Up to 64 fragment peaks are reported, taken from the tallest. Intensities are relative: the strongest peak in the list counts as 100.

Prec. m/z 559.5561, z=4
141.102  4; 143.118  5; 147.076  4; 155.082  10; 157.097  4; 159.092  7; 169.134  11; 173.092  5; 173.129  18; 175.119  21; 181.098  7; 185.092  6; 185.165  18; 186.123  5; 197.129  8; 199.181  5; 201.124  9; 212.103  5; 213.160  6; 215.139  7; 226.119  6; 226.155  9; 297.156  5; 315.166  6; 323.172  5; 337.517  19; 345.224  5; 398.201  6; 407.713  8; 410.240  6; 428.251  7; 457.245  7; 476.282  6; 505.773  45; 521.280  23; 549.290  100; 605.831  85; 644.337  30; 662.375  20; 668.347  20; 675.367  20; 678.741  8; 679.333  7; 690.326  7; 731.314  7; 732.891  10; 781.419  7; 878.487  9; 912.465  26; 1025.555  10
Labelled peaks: y1 +R at 175.119, y3(2+) +GE at 181.098, y7(2+) at 407.713, y8(2+) +V at 457.245, y9(2+) +P at 505.773, y9(3+) at 337.517, y10(2+) +S at 549.290, y11(2+) +I at 605.831, y12(2+) +I at 662.375, b2 +VP at 197.129, b8 at 912.465, b9 +I at 1025.555, a2 at 169.134, int(PG) at 155.082, int(SP-CO) at 157.097, int(IS-CO) at 173.129, int(SP) at 185.092, int(IS) at 201.124, int(PK) at 226.155
Leading candidate: VPKIEDTEIISPVAERPGER
Estimated confidence: 90%
Modified residues: none | Elemental formula: C97H163N27O33 | Calculated monoisotopic mass: 2234.1907 Da | Precursor error: +2.1 ppm | Cleavages seen: 9 of 19 | Protein: Leukemia inhibitory factor receptor (Lifr, P42703) | Position in protein: 912-931

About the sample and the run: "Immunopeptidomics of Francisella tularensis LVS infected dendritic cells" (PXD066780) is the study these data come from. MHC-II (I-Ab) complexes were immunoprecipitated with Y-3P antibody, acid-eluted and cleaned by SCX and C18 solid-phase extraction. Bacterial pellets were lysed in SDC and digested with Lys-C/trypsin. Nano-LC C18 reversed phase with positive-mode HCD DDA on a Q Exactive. Was there a digestion step? No, the peptides were measured without protease treatment. Mass spectrometer used: Q Exactive.